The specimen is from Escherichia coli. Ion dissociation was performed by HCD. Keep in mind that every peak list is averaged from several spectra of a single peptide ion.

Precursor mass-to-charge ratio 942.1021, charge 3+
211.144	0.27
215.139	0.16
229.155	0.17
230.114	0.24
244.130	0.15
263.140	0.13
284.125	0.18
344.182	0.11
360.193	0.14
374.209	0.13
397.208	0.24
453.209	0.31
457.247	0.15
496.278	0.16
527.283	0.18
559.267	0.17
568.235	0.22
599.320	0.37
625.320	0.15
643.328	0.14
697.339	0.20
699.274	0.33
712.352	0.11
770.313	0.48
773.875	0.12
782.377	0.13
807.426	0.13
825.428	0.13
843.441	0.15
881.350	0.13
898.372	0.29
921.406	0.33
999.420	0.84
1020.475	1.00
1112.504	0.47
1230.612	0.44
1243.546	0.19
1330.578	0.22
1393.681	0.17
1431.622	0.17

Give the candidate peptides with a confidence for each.
SENAYRAEVPLYTSMLTQAMDYDR - high

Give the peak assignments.
* 1020.48 = b9
* 999.42 = y8
* 770.31 = y6
* 1112.50 = y9
* 1230.61 = b11
* 699.27 = y5
* 921.41 = b8
* 453.21 = y3
* 898.37 = y7
* 211.14 = int(PL)
* 397.21 = int(AEVP)
* 230.11 = int(TQ)
* 568.24 = y4
* 1330.58 = y11
* 697.34 = b12++
* 1243.55 = y10
* 1431.62 = y12
* 1393.68 = b12
* 559.27 = b10++
* 215.14 = int(LT)
* 374.21 = int(PLY)
* 881.35 = y7-NH3
* 782.38 = b14-H2O++

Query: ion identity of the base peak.
m/z 1020.475 is labelled b9, which refers to the first 9 residues (SENAYRAEV), charge 1+.

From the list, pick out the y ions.
y3, y4, y5, y6, y7, y8, y9, y10, y11 and y12.

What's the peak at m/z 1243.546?
mz=1243.546; ion=y10; description=the last 10 residues (MLTQAMDYDR), charge 1+

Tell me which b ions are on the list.
b8, b9, b10, b11 and b12.